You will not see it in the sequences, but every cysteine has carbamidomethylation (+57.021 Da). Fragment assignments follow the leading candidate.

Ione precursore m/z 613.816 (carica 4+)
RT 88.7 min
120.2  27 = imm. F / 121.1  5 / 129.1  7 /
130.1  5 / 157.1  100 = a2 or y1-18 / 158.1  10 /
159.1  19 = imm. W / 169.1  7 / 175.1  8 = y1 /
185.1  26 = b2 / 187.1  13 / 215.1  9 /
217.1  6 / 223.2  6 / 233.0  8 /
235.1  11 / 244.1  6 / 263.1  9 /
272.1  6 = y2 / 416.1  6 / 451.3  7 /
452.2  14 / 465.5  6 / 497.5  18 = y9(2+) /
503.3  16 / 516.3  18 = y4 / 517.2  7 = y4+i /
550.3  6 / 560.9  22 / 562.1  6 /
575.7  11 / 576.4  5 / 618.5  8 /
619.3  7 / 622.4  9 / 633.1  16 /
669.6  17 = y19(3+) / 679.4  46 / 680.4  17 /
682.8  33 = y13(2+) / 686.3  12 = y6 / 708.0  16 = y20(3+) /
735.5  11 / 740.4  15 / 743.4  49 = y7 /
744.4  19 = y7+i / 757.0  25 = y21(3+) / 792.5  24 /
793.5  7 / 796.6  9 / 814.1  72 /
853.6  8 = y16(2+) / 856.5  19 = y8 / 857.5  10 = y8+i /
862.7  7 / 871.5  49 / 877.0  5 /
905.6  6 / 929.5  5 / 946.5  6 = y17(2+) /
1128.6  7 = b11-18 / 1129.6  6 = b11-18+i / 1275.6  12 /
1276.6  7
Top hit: ALFDGGWDKVGLAEHLGGIPM(ox)PR [99%]
Monoisotopic mass: 2451.2369 Da
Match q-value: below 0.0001
Protein: Broad-specificity linear acyl-CoA dehydrogenase FadE5 (fadE5, Q3L887)
Taxon: Mycolicibacterium smegmatis
Stretches of unproven order: A1-L2, D8-V10, G11-E14, G18-I19, P20-M21

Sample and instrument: The sample derives from Mycolicibacterium smegmatis. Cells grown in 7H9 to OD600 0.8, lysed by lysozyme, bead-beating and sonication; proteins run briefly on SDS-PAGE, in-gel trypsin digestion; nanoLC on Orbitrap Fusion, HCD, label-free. Proteolytic enzyme: trypsin. MS instrument: Orbitrap Fusion. Fragments were measured at unit resolution, so match them within 0.5 m/z.